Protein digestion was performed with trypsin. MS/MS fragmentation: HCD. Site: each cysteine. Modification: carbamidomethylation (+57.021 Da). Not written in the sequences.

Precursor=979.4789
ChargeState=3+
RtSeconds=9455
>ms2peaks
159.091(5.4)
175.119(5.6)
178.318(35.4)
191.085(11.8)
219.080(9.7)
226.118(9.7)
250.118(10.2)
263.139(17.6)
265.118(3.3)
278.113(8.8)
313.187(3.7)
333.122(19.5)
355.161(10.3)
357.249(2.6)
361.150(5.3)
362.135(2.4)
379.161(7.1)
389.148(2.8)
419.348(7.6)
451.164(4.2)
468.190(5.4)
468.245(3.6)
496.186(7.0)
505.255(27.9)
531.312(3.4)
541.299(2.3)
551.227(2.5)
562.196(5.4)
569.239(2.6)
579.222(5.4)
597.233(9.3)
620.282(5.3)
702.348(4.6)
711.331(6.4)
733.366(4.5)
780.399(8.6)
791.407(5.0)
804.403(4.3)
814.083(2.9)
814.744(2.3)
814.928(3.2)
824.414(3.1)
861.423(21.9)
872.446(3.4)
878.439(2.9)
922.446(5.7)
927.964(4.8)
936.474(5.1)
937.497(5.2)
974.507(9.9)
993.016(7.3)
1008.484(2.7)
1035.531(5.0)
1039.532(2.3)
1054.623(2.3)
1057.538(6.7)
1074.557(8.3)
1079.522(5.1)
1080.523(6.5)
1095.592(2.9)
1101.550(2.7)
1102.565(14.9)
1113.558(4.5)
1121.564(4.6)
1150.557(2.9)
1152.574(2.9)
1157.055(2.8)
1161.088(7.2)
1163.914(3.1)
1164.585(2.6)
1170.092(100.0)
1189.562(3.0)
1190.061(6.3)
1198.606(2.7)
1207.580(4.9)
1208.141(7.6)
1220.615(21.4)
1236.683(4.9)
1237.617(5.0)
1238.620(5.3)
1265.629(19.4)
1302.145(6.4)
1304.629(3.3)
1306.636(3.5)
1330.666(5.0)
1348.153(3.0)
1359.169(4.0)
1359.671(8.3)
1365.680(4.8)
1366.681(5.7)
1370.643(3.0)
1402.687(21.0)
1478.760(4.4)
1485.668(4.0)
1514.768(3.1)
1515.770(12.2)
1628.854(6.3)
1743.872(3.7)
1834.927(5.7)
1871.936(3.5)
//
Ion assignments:
175.119 → y1
505.255 → y4
620.282 → y5
733.366 → y6
804.403 → y7
861.423 → y8
974.507 → y9
1102.565 → y10
1265.629 → y11
1402.687 → y12
1515.770 → y13
1628.854 → y14
814.928 → y14²⁺
1743.872 → y15
872.446 → y15²⁺
1871.936 → y16
936.474 → y16²⁺
993.016 → y17²⁺
1057.538 → y18²⁺
1121.564 → y19²⁺
1170.092 → y20²⁺
1220.615 → y21²⁺
1302.145 → y22²⁺
1359.169 → y23²⁺
219.080 → b2
333.122 → b3
496.186 → b4
597.233 → b5
927.964 → y16-NH3²⁺
1161.088 → y20-H2O²⁺
579.222 → b5-H2O
191.085 → a2
468.190 → a4
569.239 → a5
226.118 → int PQ
250.118 → int NY-CO
265.118 → int YT
278.113 → int NY
355.161 → int PQE
361.150 → int NYT-H2O
379.161 → int NYT
468.245 → int PQEI
711.331 → int PQEIQD
1359.671 → y23²⁺ isotope
Best match: SMNYTPQEIQDLLHYQIGALDGICR selected as M+1
Reliability: fairly confident
Chemical formula: C127H199N35O41S2; Calculated monoisotopic mass: 2934.4004 Da; Cleavages seen: 21 of 24